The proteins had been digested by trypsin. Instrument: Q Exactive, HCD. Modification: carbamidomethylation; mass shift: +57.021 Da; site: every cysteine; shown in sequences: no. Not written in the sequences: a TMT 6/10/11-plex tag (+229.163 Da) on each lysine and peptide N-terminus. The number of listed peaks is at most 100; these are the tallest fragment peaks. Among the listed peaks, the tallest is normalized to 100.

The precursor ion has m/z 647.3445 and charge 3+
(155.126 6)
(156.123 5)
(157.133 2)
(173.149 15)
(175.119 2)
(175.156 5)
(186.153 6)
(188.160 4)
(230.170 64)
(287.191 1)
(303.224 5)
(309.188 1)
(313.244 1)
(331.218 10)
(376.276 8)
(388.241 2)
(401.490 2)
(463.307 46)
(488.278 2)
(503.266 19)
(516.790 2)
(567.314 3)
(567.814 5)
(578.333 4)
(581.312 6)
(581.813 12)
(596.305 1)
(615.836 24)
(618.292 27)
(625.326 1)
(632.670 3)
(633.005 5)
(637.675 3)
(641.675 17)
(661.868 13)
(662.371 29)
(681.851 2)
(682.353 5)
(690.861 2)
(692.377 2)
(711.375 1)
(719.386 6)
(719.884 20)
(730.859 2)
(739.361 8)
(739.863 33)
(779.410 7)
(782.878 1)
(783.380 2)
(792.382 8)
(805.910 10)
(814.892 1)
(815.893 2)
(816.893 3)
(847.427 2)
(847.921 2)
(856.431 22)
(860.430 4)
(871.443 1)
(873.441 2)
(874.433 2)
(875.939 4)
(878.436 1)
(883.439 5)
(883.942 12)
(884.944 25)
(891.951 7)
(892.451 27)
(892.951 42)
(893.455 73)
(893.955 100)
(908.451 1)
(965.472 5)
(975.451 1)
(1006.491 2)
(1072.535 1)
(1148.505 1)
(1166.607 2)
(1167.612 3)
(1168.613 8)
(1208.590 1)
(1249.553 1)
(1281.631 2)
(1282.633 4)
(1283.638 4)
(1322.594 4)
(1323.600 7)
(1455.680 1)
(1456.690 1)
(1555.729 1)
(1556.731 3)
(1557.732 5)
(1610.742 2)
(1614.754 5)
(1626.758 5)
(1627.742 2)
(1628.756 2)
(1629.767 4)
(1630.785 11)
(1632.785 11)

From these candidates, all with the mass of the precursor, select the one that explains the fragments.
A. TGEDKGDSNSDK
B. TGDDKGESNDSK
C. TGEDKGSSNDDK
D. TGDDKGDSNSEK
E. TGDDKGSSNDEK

B - TGDDKGESNDSK. Matched b and y fragment ions: 9 for A, 19 for B, 5 for C, 12 for D and 12 for E.

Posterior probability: 99%
Peak labels: 230.170 (tag ion); 303.224 (a1); 331.218 (b1); 376.276 (y1); 388.241 (b2); 463.307 (y2); 488.278 (b5++); 503.266 (b3); 516.790 (b6++); 578.333 (y3); 581.312 (b7++); 618.292 (b4); 661.868 (y8++); 681.851 (b9++); 692.377 (y4); 719.386 (y9++); 739.361 (b10++); 779.410 (y5); 782.878 (b11++); 783.380 (b11++ iso1); 908.451 (y6); 965.472 (y7)